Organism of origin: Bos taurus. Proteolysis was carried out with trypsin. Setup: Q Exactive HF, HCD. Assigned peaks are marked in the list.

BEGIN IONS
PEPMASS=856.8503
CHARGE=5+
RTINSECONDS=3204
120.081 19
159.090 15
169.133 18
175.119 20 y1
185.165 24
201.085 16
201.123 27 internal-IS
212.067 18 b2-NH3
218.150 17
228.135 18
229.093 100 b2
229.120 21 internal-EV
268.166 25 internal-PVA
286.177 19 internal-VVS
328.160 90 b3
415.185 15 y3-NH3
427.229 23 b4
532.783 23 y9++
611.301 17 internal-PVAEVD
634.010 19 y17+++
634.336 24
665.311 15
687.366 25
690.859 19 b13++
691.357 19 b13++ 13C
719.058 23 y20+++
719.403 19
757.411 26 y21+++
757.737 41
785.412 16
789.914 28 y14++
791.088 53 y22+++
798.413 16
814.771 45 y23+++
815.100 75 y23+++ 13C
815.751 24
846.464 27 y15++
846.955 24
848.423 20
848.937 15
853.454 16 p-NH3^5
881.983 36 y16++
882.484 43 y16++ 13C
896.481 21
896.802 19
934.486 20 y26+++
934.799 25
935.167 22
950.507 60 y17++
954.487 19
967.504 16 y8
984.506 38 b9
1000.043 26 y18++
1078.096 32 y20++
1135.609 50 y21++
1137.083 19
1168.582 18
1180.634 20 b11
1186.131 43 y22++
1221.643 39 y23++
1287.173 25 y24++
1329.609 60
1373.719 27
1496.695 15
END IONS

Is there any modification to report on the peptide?
Yes. Reportable: deamidation on N20.

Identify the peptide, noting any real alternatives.
NNVVSVNKEPVAEVDIMATN[+0.9840]GVVHAISSVLQPPANRPQER
Assignment confidence: very strong, 98%

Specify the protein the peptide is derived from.
Transforming growth factor-beta-induced protein ig-h3 (TGFBI, P55906), residues 603 to 642.